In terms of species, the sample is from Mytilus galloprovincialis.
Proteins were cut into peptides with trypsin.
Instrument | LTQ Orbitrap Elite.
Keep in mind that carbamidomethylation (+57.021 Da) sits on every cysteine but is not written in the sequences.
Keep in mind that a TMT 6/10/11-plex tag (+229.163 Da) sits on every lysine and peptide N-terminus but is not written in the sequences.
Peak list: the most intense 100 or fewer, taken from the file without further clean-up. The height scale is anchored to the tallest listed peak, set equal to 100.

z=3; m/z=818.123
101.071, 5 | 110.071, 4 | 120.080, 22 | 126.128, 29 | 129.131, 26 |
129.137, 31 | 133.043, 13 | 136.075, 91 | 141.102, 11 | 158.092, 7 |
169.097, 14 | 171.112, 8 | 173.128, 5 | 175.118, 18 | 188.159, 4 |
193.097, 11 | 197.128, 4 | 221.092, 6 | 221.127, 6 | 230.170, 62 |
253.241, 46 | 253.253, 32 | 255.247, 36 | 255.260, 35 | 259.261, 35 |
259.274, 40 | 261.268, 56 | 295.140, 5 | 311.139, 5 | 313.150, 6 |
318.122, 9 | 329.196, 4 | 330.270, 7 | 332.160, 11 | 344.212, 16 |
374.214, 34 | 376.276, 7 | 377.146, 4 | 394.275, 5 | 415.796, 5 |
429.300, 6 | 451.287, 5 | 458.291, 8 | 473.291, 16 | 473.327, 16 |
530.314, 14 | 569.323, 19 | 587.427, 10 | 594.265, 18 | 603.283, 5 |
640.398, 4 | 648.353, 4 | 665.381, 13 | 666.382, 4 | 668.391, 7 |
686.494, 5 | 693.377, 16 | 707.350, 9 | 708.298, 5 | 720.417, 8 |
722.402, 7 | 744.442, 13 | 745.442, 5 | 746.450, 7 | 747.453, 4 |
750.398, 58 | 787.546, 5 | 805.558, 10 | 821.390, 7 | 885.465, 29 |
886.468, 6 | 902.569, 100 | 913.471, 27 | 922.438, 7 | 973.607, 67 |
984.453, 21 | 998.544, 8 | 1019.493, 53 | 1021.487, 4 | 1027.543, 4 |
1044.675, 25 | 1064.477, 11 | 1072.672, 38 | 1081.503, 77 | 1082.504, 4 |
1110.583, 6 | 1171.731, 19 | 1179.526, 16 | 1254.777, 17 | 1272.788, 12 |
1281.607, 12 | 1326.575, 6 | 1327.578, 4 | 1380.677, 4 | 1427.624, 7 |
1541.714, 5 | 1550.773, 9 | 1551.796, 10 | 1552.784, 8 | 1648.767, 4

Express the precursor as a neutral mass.
It comes to 2451.347 Da, via (m/z − 1.00728) × 3.

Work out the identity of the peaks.
y1 +R = 175.118, y3 +AQ = 374.214, y5 +ND = 603.283, y8 +AYF = 984.453, y9 +P = 1081.503, y11 +TV = 1281.607, y12 +V = 1380.677, b1 +K = 587.427, b2 +V = 686.494, b3 +T = 787.546, b3^2 = 394.275, b4 +N(+0.98) = 902.569, b5 +A = 973.607, b6 +V = 1072.672, b7 +V = 1171.731, b8 +T = 1272.788, y1-NH3 = 158.092, y9-NH3 = 1064.477, b8-H2O = 1254.777, a6 = 1044.675, PAY internal = 332.160, FND internal = 377.146, PAYFND internal = 708.298, Q immonium = 101.071, F immonium = 120.080, Y immonium = 136.075, cleaved tag = 230.170, reporter ion = 126.128, reporter ion = 129.131, reporter ion = 129.137, y9 iso1 = 1082.504

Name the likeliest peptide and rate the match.
KVTN(+0.98)AVVTVPAYFNDAQR 98%

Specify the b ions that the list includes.
b1, b2, b3, b4, b5, b6, b7 and b8.